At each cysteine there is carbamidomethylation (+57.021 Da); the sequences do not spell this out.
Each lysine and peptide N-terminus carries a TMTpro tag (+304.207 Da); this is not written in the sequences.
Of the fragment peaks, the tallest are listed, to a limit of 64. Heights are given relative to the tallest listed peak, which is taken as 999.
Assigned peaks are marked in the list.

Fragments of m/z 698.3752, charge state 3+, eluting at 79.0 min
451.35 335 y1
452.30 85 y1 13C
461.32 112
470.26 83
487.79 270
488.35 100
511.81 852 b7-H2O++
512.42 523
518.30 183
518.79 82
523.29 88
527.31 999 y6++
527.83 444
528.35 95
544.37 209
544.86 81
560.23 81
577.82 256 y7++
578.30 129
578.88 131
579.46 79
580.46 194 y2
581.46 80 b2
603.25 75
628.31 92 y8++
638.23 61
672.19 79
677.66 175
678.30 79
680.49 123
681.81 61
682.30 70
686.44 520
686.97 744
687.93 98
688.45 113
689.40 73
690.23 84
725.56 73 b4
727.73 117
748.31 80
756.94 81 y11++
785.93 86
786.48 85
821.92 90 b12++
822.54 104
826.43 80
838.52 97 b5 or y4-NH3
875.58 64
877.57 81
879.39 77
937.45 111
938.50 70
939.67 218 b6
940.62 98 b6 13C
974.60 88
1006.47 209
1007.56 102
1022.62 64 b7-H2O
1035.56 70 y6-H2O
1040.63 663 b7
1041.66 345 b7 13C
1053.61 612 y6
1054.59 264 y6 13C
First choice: YLGSLTTPTCDEK - 0.99
Theoretical neutral mass: 2092.1008 Da; Mass error: +1.4 ppm; Bonds covered: 7 of 12; Measured neutral mass: 2092.104 Da; Residues the ladder does not order: Y1-L2, G3-S4, P8-D11

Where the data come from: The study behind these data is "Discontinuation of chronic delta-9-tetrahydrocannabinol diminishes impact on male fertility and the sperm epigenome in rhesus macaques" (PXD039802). The material is from Macaca mulatta. The enzyme used for digestion was trypsin. MS used: Orbitrap Fusion. Fragment tolerance: 0.5 m/z.